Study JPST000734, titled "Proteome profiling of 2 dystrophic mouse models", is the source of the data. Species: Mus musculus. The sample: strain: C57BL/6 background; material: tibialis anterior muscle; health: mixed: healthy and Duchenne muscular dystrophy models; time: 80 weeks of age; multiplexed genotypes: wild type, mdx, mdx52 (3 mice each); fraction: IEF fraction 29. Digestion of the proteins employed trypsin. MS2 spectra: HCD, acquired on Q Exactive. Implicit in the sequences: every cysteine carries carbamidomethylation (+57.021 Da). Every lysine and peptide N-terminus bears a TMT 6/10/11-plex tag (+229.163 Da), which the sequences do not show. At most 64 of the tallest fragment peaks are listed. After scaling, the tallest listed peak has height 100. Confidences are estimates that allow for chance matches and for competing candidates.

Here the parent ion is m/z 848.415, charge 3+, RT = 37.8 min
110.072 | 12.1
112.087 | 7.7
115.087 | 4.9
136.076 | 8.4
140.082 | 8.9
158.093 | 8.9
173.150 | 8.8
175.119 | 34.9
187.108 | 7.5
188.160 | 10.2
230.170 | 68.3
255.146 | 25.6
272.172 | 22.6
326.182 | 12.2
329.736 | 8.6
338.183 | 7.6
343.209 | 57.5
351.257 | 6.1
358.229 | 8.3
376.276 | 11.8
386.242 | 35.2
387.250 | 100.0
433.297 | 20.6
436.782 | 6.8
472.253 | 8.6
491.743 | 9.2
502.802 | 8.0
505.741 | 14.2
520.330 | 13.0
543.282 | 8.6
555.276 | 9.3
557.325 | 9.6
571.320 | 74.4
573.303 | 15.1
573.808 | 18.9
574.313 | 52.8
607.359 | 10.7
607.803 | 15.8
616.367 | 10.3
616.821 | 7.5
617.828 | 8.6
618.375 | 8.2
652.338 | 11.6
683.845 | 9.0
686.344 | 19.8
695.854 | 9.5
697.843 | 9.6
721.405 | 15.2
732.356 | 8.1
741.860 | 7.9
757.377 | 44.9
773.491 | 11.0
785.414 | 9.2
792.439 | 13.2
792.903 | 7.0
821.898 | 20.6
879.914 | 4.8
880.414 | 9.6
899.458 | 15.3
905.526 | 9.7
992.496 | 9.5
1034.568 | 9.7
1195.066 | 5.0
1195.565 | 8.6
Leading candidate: no confident match
Observed mass: 2542.223 Da